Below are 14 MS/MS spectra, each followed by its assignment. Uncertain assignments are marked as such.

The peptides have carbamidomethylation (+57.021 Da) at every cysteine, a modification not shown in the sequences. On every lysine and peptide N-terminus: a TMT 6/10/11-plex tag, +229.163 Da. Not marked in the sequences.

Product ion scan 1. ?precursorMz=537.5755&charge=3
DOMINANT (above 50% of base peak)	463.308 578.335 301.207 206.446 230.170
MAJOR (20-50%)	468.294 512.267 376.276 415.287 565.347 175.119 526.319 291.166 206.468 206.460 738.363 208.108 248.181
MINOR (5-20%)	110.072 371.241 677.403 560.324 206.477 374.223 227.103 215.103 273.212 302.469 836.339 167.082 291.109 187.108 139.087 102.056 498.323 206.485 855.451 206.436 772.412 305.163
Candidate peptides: no peptide assigned
Precursor neutral mass: 1609.705 Da

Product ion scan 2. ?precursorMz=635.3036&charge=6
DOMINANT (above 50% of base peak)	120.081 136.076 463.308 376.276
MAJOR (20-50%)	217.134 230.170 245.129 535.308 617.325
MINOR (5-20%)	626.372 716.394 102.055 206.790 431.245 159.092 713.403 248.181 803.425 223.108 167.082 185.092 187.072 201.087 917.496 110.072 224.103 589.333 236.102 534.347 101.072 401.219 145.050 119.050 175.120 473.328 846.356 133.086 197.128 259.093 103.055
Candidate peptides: unassigned
Precursor neutral mass: 3805.778 Da

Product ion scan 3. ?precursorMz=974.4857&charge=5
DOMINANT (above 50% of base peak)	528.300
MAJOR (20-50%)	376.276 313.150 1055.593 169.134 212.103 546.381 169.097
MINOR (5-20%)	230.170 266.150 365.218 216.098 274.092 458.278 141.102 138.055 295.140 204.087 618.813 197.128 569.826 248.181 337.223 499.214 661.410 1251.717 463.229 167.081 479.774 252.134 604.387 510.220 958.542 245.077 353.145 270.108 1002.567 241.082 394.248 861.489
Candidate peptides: none found
Precursor neutral mass: 4867.392 Da

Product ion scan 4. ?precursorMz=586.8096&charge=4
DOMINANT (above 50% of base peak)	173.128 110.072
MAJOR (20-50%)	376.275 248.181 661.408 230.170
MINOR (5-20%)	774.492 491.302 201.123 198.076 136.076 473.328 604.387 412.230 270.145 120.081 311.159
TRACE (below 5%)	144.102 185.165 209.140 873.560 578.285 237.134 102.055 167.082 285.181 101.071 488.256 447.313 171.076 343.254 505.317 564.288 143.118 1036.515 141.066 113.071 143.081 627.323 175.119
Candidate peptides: unassigned
Precursor neutral mass: 2343.209 Da

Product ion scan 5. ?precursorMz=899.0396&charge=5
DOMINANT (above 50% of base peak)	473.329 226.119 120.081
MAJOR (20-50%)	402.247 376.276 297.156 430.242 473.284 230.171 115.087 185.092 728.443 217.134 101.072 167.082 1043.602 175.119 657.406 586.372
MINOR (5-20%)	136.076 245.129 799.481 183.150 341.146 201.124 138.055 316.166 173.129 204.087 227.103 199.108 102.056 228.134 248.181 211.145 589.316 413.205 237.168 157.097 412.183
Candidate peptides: no reliable match
Precursor neutral mass: 4490.162 Da

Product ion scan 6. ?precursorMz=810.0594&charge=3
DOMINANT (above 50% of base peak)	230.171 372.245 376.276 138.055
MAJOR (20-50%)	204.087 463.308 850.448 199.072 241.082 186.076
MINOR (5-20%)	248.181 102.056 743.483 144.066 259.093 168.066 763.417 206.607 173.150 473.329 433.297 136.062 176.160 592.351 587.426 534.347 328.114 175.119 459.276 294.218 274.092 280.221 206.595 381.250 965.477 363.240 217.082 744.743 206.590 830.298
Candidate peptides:
- KSS[Phospho]PSTGS[Phospho]LDSGNESK	0.40
- KSS[Phospho]PS[Phospho]TGSLDSGNESK	0.30
- KSS[Phospho]PST[Phospho]GSLDSGNESK	0.20
Localization is not certain.
Source protein: Arf-GAP with coiled-coil, ANK repeat and PH domain-containing protein 2 (ACAP2, Q15057)
Precursor neutral mass: 2427.156 Da
Peak labels for the leading candidate:
230.17 → cleaved tag
372.25 → b3-H3PO4++
376.28 → y1
463.31 → y2
850.45 → y6
102.06 → Imm-E
743.48 → b3-H3PO4
763.42 → y5
592.35 → y3
587.43 → b1
294.22 → b1++
965.48 → y7

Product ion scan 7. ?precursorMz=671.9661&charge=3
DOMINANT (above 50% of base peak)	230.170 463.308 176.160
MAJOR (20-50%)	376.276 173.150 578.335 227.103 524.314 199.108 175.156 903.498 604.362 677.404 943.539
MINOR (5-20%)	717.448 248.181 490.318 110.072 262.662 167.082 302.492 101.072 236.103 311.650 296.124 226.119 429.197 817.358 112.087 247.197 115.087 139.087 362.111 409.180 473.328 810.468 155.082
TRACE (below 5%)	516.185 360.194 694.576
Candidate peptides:
- S[Phospho]RS[Phospho]PSS[Phospho]PELNNK	0.75
- S[Phospho]RS[Phospho]PS[Phospho]SPELNNK	0.15
- SRS[Phospho]PS[Phospho]S[Phospho]PELNNK	0.05
Localization is not certain.
Source protein: Serine/arginine repetitive matrix protein 2 (SRRM2, Q9UQ35)
Precursor neutral mass: 2012.876 Da
Peak labels for the leading candidate:
230.17 → cleaved tag
376.28 → y1
604.36 → y3
943.54 → y6
717.45 → y4
490.32 → y2
311.65 → b3-H3PO4++
112.09 → Imm-R-NH3

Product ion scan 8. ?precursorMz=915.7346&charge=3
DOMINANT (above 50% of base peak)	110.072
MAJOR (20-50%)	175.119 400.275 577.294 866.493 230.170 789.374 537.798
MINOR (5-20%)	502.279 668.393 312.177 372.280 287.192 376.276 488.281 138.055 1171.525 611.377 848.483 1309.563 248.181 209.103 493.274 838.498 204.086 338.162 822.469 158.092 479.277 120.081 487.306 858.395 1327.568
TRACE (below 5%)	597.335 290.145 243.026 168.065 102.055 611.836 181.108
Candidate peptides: none found
Precursor neutral mass: 2744.182 Da

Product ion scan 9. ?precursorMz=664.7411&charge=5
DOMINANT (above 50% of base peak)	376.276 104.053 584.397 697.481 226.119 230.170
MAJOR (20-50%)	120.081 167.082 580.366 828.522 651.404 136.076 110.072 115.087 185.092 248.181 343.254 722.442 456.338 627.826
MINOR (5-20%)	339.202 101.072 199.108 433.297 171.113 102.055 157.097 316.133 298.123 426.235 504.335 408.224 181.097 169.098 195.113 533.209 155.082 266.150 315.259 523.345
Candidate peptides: no peptide assigned
Precursor neutral mass: 3318.669 Da

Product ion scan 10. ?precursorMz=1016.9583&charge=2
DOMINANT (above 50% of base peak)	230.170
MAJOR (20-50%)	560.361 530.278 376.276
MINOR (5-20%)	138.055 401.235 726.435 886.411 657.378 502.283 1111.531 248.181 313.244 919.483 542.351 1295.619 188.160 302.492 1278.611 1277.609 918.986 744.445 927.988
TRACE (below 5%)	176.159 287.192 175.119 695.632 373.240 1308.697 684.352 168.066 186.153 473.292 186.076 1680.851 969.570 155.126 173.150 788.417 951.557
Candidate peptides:
- GNEPGSDRS[Phospho]PS[Phospho]PSK	0.80
- GNEPGS[Phospho]DRS[Phospho]PSPSK	0.05
- GNEPGS[Phospho]DRSPS[Phospho]PSK	0.05
Localization is not certain.
Source protein: Regulation of nuclear pre-mRNA domain-containing protein 2 (RPRD2, Q5VT52)
Precursor neutral mass: 2031.902 Da
Peak labels for the leading candidate:
230.17 → cleaved tag
560.36 → y3
530.28 → b3
376.28 → y1
401.24 → b2
726.44 → y5-H3PO4
886.41 → b7
502.28 → a3
1111.53 → b9-H3PO4
542.35 → y3-H2O
287.19 → b1
373.24 → a2
684.35 → b5

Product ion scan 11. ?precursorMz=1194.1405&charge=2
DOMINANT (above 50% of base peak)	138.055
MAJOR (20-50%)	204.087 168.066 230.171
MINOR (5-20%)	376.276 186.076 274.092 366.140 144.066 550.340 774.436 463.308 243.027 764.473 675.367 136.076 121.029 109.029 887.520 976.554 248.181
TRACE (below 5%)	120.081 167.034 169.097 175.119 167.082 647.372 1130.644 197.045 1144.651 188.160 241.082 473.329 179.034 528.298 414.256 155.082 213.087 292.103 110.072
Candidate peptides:
- PSGGFVISGVLS[Phospho]PDTISSK via the M+1 peak	0.95
Elemental formula: C98[13C]8H175N22[15N]2O35P
Theoretical neutral mass: 2385.2598 Da
Backbone bonds with an ion: 11 of 18
Source protein: Centromere protein C (CENPC, Q03188)
Precursor neutral mass: 2386.266 Da (M+1 peak)
Residues the ladder does not order: P1-S2, S8-V10, L11-S12, P13-D14, T15-I16
Peak labels:
230.17 → cleaved tag
376.28 → y1
550.34 → y3
774.44 → b6
463.31 → y2
764.47 → y5
675.37 → b5
887.52 → b7
976.55 → y7
120.08 → Imm-F
647.37 → a5
1130.64 → b10
1144.65 → parent-H3PO4++
528.30 → b4
414.26 → b2

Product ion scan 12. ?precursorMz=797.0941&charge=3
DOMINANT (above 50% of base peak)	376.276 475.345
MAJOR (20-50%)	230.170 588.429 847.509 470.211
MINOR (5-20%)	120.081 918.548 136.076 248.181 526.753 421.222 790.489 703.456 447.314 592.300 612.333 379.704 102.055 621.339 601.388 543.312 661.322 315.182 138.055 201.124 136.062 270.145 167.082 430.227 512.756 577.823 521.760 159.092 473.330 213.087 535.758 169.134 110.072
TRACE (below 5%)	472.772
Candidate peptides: unassigned
Precursor neutral mass: 2388.260 Da

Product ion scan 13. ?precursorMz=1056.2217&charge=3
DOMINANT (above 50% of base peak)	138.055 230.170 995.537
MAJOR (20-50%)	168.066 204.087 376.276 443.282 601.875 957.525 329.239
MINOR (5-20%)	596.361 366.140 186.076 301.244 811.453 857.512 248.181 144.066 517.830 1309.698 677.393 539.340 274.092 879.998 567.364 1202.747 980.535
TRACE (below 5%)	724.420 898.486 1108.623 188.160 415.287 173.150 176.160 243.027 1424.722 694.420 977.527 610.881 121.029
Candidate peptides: no reliable match
Precursor neutral mass: 3165.643 Da

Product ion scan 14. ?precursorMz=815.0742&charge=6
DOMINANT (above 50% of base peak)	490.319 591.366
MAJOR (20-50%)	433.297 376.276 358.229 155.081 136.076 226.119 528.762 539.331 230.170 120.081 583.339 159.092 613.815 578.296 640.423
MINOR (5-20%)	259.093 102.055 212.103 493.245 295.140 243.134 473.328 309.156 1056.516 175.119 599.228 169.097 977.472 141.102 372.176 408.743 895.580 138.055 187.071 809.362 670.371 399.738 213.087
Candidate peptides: unknown
Precursor neutral mass: 4884.402 Da

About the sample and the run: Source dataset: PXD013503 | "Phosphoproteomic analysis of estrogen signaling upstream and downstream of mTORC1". Sampled organism(s): Homo sapiens. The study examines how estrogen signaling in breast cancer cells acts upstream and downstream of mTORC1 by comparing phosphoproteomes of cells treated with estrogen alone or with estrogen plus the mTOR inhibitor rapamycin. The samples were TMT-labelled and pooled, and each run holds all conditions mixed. Instrument: Q Exactive.